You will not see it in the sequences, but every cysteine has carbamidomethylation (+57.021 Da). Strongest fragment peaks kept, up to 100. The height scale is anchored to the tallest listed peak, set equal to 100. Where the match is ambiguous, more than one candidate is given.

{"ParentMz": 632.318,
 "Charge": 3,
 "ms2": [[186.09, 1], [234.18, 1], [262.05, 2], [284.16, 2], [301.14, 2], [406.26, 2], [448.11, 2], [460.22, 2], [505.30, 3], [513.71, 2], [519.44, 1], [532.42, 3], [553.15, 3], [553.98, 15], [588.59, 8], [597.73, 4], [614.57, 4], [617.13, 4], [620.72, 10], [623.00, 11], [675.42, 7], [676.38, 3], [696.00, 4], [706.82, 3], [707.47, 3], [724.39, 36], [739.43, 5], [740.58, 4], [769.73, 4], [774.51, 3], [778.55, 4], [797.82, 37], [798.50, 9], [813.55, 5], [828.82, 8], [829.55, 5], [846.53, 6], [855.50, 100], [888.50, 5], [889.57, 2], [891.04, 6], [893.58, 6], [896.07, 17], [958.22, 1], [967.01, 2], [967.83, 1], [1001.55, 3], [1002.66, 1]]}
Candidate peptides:
* NADFGDVTGVTLGHEGIGK(+8) (prob. 90%)
Mods: a heavy SILAC label on K19 | Chemical formula: C75[13C]6H127N21[15N]2O29 | Share of listed intensity explained: 54% | Backbone bonds with an ion: 5 of 18 | Precursor neutral mass: 1893.932 Da
Interpreted peaks: b2 at 186.09, b3 at 301.14, b5 at 505.30, y12 2+ or y18-H2O 3+ at 588.59, y14 2+ at 696.00, y15 2+ at 724.39, y16 2+ at 797.82, y17 2+ at 855.50, y18 2+ at 891.04, y10-NH3 at 1001.55, y10-NH3 iso1 at 1002.66

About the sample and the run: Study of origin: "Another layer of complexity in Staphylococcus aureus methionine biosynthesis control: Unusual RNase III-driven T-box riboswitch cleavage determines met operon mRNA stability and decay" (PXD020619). Source organism: Staphylococcus aureus subsp. aureus str. Newman. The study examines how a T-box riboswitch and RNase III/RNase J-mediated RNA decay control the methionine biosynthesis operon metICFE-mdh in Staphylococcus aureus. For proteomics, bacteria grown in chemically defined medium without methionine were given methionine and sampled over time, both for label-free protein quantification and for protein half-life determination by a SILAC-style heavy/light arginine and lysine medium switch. The sample: strain: Newman; material: cells; medium: chemically defined medium without methionine; treatment: methionine addition after methionine deprivation; dose: 10 mM methionine. Digestion of the proteins employed trypsin. The fragment scans are low resolution (about ±0.5 m/z).